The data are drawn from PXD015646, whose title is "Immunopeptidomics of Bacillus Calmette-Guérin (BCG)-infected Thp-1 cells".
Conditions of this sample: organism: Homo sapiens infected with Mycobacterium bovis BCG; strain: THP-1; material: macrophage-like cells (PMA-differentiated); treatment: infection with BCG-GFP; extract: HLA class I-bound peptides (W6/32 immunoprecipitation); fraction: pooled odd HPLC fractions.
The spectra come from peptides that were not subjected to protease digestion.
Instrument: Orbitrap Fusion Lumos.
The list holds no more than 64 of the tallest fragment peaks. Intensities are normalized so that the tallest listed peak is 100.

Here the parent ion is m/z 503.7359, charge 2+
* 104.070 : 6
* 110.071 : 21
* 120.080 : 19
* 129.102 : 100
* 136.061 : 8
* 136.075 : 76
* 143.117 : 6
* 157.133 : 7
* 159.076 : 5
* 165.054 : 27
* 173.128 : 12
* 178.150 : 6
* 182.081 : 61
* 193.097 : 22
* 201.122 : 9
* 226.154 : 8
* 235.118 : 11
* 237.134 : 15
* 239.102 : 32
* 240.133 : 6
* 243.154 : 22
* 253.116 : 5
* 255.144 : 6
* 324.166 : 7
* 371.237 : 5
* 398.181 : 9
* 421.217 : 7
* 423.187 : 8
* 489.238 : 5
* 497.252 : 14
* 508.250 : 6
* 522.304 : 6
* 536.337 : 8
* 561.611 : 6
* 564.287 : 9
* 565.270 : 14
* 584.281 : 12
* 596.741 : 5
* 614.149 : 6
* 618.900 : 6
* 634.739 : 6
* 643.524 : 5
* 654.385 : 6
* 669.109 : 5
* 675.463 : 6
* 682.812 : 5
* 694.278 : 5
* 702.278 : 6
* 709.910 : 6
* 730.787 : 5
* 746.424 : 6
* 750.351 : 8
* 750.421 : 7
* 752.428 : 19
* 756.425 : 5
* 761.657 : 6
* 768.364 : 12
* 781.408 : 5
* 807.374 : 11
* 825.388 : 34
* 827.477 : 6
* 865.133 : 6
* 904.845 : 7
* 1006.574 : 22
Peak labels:
182.08  y1
239.10  y2
423.19  y4
398.18  b3
497.25  b4
584.28  b5
768.36  b7
825.39  b8
750.35  b7-H2O
807.37  b8-H2O
324.17  int HVS
421.22  int PHVS
110.07  immonium H
136.08  immonium Y
Proposed peptide: YPHVSPSGY, 98%
Precursor error: +1.6 ppm
Intensity explained: 37%
Backbone bonds with an ion: 5 of 8
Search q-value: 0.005
Protein: Peroxisome proliferator-activated receptor gamma coactivator-related protein 1 (PPRC1, Q5VV67)
Order taken from the database: Y1-H3, P6-S7